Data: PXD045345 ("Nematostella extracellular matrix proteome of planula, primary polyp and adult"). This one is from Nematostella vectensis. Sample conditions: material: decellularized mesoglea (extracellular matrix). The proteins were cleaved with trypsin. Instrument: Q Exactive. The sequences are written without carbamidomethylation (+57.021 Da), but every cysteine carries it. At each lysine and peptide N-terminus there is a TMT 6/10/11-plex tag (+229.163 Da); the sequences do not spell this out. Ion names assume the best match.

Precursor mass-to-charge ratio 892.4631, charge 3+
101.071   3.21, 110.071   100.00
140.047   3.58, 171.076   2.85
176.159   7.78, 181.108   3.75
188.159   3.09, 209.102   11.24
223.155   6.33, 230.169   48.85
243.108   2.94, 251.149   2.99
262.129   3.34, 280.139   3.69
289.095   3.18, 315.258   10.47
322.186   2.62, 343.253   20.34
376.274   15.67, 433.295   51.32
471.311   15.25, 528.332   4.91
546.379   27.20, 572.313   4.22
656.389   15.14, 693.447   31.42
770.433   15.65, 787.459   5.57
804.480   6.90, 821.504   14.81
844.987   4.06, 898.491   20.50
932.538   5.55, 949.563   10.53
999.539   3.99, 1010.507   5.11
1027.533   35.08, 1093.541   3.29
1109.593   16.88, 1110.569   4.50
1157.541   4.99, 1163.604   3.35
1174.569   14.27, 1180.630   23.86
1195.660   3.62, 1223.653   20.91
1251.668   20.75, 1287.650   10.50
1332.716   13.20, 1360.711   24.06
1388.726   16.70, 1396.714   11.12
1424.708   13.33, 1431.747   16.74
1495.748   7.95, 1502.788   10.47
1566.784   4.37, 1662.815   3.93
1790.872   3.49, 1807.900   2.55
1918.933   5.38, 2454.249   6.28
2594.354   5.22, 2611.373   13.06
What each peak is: 376.274 y1; 433.295 y2; 546.379 y3; 693.447 y4; 821.504 y5; 949.563 y6; 1109.593 y7; 1180.630 y8; 1251.668 y9; 1388.726 y10; 343.253 b1; 471.311 b2; 528.332 b3; 656.389 b4; 770.433 b5; 898.491 b6; 1027.533 b7; 1174.569 b8; 1287.650 b9; 1424.708 b10; 1495.748 b11; 1566.784 b12; 804.480 y5-NH3; 932.538 y6-NH3; 1163.604 y8-NH3; 1110.569 b8-CH4SO; 1157.541 b8-NH3; 1223.653 b9-CH4SO; 1360.711 b10-CH4SO; 1431.747 b11-CH4SO; 1502.788 b12-CH4SO; 1662.815 b13-CH4SO; 1790.872 b14-CH4SO; 1918.933 b15-CH4SO; 315.258 a1; 999.539 a7; 1396.714 a10; 181.108 internal-HA-CO; 209.102 internal-HA; 223.155 internal-LH-CO; 243.108 internal-QN; 251.149 internal-LH; 280.139 internal-HAA; 289.095 internal-CQ; 322.186 internal-LHA; 101.071 imm. Q; 110.071 imm. H; 230.169 tag ion
Proposed peptide: IQGQNQEM(ox)LHAACQQFLGK (0.99)
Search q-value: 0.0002 | Neutral mass: 2674.367 Da | Residues whose order the peaks leave open: none